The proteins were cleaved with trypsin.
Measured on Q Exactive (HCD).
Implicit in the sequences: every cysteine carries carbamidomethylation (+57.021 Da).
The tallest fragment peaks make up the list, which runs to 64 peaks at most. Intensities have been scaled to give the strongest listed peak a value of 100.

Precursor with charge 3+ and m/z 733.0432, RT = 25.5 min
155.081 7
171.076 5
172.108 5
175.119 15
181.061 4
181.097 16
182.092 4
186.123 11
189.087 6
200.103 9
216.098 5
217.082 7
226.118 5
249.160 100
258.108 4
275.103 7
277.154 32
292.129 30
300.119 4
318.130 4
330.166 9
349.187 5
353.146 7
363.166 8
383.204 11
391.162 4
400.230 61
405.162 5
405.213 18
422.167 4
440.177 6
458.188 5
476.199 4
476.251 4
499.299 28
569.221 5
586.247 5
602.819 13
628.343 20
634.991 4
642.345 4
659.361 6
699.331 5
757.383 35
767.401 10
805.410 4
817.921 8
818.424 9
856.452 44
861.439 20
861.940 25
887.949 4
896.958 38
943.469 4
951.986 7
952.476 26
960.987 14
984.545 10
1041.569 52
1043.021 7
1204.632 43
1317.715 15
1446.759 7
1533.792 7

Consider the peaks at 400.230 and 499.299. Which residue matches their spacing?
The distance between the peaks is 99.069, which fits the residue mass of valine (V), 99.068.

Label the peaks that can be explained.
  175.119 y1 +R
  400.230 y3 +PQ
  499.299 y4 +V
  628.343 y5 +E
  757.383 y6 +E
  856.452 y7 +V
  984.545 y8 +K
  1041.569 y9 +G
  1204.632 y10 +Y
  602.819 y10++
  1317.715 y11 +L
  659.361 y11++
  1446.759 y12 +E
  1533.792 y13 +S
  767.401 y13++
  817.921 y14++ +T
  861.439 y15++ +S
  896.958 y16++ +A
  960.987 y17++ +Q
  277.154 b2 +IY
  405.213 b3 +Q
  476.251 b4 +A
  383.204 y3-NH3
  887.949 y16-H2O++
  951.986 y17-H2O++
  952.476 y17-NH3++
  249.160 a2
  171.076 internal-ST-H2O
  172.108 internal-QA-CO
  186.123 internal-GK
  189.087 internal-ST
  200.103 internal-QA
  217.082 internal-SE
  226.118 internal-PQ
  292.129 internal-YQ
  300.119 internal-TSE-H2O
  318.130 internal-TSE
  330.166 internal-SEL
  349.187 internal-YGK
  363.166 internal-YQA
  405.162 internal-STSE
  818.424 y14++ isotope
  861.940 y15++ isotope

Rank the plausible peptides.
IYQASTSELYGKVEEVPQR
Reliability: 0.99